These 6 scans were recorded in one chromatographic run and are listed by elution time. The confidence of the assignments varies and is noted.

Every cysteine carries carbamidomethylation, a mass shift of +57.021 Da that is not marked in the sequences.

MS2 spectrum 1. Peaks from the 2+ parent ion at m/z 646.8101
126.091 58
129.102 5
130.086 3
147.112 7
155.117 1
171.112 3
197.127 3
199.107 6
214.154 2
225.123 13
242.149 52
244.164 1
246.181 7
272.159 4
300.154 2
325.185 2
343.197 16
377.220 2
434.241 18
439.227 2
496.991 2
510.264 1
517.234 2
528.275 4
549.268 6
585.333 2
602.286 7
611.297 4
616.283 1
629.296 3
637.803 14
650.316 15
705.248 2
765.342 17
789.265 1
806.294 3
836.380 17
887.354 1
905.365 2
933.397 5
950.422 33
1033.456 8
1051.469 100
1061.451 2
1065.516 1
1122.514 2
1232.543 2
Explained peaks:
  147.112 y1
  246.181 y2
  377.220 y3
  434.241 y4
  549.268 y5
  650.316 y6
  765.342 y7
  836.380 y8
  950.422 y9
  1051.469 y10
  242.149 b2
  343.197 b3
  528.275 b5
  129.102 y1-H2O
  130.086 y1-NH3
  933.397 y9-NH3
  1033.456 y10-H2O
  517.234 y10-H2O^2+
  225.123 b2-NH3
  325.185 b3-H2O
  439.227 b4-H2O
  510.264 b5-H2O
  214.154 a2
  637.803 p-H2O^2+
Peptide call: (ac)-AKTNADTDGMVK
Assignment confidence: 55%
Alternative assignments: AK(ac)TNADTDGMVK (confidence 40%)
The doubt is over which residue is modified.

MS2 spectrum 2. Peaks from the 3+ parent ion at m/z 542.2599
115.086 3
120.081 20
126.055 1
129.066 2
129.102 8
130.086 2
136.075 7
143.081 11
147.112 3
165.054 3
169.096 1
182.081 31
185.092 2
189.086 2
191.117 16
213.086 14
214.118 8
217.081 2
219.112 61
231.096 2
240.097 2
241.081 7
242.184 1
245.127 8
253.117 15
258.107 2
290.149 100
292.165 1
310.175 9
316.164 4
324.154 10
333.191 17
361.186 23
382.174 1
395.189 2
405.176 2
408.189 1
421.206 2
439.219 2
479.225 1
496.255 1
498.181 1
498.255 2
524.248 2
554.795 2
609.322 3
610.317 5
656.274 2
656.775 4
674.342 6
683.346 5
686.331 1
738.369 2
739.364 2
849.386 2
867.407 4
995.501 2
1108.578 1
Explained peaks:
  147.112 y1
  310.175 y2
  439.219 y3
  609.322 y5
  738.369 y6
  867.407 y7
  995.501 y8
  498.255 y8^2+
  1108.578 y9
  554.795 y9^2+
  683.346 y11^2+
  129.102 y1-H2O
  130.086 y1-NH3
  292.165 y2-H2O
  421.206 y3-H2O
  610.317 y10-NH3^2+
  674.342 y11-H2O^2+
  136.075 immonium Y
Peptide call: (carb)-SEEQLKEEGIEYK
Assignment confidence: 90%
Molecular formula: C69H109N17O28

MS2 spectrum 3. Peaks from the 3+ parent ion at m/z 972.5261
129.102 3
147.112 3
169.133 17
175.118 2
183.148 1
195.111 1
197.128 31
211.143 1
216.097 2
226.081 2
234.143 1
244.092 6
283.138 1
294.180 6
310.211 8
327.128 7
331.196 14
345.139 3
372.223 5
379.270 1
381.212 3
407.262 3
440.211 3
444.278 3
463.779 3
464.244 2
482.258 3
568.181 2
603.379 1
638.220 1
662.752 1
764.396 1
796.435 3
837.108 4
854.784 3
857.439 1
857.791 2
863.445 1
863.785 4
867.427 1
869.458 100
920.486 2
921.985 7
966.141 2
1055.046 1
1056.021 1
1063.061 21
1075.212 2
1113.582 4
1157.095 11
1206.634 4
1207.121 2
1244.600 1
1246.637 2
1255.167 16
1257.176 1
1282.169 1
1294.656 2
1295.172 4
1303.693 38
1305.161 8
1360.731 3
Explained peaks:
  175.118 y1
  463.779 y8^2+
  1303.693 y11
  921.985 y17^2+
  1063.061 y20^2+
  1113.582 y21^2+
  1157.095 y22^2+
  1206.634 y23^2+
  1255.167 y24^2+
  869.458 y25^3+
  197.128 b2
  310.211 b3
  407.262 b4
  603.379 b6
  796.435 y7-NH3
  1246.637 y24-NH3^2+
  1295.172 y25-NH3^2+
  169.133 a2
  379.270 a4
  183.148 int IP-CO
  195.111 int PP
  211.143 int IP
  283.138 int PGQ
  294.180 int PPV
  381.212 int PPVS
  482.258 int PPVST
Peptide call: PVIPPVSTPGQPNAVGTFTEIPASNIRR
Assignment confidence: 90%
Molecular formula: C130H211N37O39

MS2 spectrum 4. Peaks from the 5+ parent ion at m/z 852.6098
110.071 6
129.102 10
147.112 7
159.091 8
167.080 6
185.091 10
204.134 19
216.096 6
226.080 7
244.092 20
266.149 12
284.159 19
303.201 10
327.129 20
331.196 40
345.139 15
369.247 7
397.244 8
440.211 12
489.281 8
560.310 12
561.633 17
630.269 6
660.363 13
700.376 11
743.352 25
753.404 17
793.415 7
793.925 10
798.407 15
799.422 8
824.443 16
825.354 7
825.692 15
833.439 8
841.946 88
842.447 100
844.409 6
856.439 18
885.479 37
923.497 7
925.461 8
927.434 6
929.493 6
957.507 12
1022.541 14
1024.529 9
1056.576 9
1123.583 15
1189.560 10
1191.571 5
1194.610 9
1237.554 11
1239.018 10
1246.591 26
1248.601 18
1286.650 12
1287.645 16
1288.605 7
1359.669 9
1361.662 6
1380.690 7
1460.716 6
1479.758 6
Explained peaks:
  147.112 y1
  204.134 y2
  303.201 y3
  489.281 y4
  560.310 y5
  885.479 y8
  1022.541 y9
  1123.583 y10
  1286.650 y11
  700.376 y12^2+
  793.415 y14^2+
  841.946 y15^2+
  561.633 y15^3+
  129.102 y1-H2O
  833.439 y15-NH3^2+
  266.149 int VPS-H2O
  284.159 int VPS
  397.244 int PSVI
  110.071 immonium H
  159.091 immonium W
  842.447 y15^2+ 13C
  1287.645 y11 13C
Peptide call: AEDEGIICVEGM(ox)AGGAVHIDYNCVPSVIYTHPEVAWVGK
Assignment confidence: 90%
Molecular formula: C187H284N48O60S3

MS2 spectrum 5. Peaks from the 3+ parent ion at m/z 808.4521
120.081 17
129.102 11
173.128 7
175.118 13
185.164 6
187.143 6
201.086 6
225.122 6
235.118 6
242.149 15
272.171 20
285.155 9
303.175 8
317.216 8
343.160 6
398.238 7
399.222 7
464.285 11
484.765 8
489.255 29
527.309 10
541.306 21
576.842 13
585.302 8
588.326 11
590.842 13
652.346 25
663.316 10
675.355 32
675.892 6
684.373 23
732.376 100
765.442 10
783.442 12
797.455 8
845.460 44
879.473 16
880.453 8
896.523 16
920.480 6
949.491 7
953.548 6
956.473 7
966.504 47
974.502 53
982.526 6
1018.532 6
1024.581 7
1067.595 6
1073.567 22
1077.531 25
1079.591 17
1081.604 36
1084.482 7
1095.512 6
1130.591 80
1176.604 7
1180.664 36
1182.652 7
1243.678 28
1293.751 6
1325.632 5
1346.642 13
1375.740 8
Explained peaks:
  175.118 y1
  303.175 y2
  489.255 y3
  588.326 y4
  675.355 y5
  732.376 y6
  845.460 y7
  974.502 y8
  1073.567 y9
  1130.591 y10
  1243.678 y11
  585.302 b5
  684.373 b6
  783.442 b7
  896.523 b8
  953.548 b9
  1024.581 b10
  1081.604 b11
  541.306 b11^2+
  1180.664 b12
  590.842 b12^2+
  1293.751 b13
  675.892 b14^2+
  242.149 int IGA
  285.155 int GAGV
  399.222 int IGVE
Peptide call: VPEKMVVIGAGVIGVELGSVWQR
Assignment confidence: 99%
Molecular formula: C110H183N29O30S

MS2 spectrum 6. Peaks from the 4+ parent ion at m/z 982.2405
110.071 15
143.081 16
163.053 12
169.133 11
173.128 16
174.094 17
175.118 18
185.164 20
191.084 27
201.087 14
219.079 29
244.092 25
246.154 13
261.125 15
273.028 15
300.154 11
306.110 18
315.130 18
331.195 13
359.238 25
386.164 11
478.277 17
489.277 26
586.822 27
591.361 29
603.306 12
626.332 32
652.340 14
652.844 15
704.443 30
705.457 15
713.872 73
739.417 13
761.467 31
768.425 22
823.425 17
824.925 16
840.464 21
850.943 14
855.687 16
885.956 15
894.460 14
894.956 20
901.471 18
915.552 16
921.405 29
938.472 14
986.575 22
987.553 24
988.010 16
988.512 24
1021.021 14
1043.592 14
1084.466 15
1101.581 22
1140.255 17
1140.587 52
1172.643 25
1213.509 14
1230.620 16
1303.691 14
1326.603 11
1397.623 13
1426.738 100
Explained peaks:
  175.118 y1
  489.277 y5
  626.332 y6
  739.417 y7
  840.464 y8
  1101.581 y10
  1230.620 y11
  1426.738 y13
  713.872 y13^2+
  885.956 y17^2+
  1021.021 y20^2+
  988.512 y28^3+
  1140.255 y33^3+
  110.071 immonium H
  1140.587 y33^3+ 13C
Peptide call: (ac)-SMSCPSTGLTEDILTHIGNVASSVPVENFTIHGGLSR
Assignment confidence: 90%
Molecular formula: C167H269N47O58S2

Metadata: The sample was taken from Homo sapiens. Digested with trypsin. Fragmentation: HCD.